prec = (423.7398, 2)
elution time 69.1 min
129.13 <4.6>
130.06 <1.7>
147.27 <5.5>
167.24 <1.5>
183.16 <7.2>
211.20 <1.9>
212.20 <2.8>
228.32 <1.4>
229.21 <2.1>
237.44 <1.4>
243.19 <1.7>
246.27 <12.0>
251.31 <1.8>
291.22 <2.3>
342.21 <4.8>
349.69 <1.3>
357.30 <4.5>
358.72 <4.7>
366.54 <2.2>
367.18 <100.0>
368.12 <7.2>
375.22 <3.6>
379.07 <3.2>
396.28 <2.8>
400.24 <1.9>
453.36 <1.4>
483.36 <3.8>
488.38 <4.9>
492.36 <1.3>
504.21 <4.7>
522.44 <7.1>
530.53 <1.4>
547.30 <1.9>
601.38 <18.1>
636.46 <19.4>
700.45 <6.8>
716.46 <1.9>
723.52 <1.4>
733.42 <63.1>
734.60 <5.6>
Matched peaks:
- 147.27: y(1)
- 246.27: y(2)
- 375.22: y(3)
- 522.44: y(4)
- 636.46: y(5)
- 733.42: y(6)
- 367.18: y(6)++
- 601.38: b(5)
- 700.45: b(6)
- 129.13: y(1)-H2O
- 229.21: y(2)-NH3
- 357.30: y(3)-H2O
- 183.16: a(2)
- 734.60: y(6) 13C
Proposed sequence: LPNFEVK
ID confidence: 99%
Next best: none in contention
Mods: none; Calculated mass: 845.4647 Da; Mass error: +0.4 ppm; Explained intensity: 79%; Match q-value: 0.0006; Peptide ends: one end was not made by the enzyme; Residues the ladder does not order: none

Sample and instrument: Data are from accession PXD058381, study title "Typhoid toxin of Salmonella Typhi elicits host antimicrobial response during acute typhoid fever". Organism: Homo sapiens. The digestion used trypsin. Spectra were acquired by CID fragmentation; the instrument was LTQ Orbitrap Elite. Fragments were measured at unit resolution, so match them within 0.5 m/z.